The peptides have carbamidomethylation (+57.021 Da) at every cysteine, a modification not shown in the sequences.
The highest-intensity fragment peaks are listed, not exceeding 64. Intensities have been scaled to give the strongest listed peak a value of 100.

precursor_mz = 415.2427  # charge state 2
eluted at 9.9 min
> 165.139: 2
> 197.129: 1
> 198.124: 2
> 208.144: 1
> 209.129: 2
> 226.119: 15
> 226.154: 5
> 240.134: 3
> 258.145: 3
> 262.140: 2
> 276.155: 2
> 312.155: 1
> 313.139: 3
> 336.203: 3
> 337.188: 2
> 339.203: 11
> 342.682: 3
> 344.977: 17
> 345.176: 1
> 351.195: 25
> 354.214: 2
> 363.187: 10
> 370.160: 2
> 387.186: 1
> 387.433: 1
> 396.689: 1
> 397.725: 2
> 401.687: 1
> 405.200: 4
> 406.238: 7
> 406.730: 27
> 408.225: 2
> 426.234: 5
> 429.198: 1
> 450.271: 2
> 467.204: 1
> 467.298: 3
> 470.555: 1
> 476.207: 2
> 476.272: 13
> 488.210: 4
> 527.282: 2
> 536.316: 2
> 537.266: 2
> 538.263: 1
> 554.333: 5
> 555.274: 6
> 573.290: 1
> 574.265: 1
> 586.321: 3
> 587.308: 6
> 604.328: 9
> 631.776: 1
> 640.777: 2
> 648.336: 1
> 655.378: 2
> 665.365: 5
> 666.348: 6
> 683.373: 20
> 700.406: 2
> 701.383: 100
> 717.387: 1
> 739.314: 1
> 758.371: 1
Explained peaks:
- y2, 276.155
- y3, 363.187
- y4, 476.272
- y5, 604.328
- y6, 701.383
- y6^2, 351.195
- b2, 226.154
- b3, 354.214
- b4, 467.298
- b5, 554.333
- b6, 683.373
- y2-H2O, 258.145
- y3-H2O, 345.176
- y5-H2O, 586.321
- y5-NH3, 587.308
- y6-NH3^2, 342.682
- b2-H2O, 208.144
- b2-NH3, 209.129
- b3-H2O, 336.203
- b3-NH3, 337.188
- b4-NH3, 450.271
- b5-H2O, 536.316
- b6-H2O, 665.365
- b6-NH3, 666.348
- a6, 655.378
- precursor-H2O^2, 406.238
- precursor-NH3^2, 406.730
- int(PQ-CO), 198.124
- int(PQ), 226.119
- int(PQL), 339.203
- int(PQLS), 426.234
- int(PQLSE), 555.274
Potential peptides:
1. KPQLSEK: 0.99
Modifications: none; Mass error: +0.4 ppm; Backbone bonds with an ion: 6 of 6; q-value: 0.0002; Protein match: Glutaredoxin-like protein (gua, O66753); Protein positions: 120-126; Stretches of unproven order: none

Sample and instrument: The sample comes from Aquifex aeolicus. Sample conditions: strain: VF5; material: cells; medium: SME mineral medium with H2/CO2 and thiosulfate; time: late exponential phase; extract: soluble fraction. Protein cleavage by trypsin. Acquired on Q Exactive with HCD.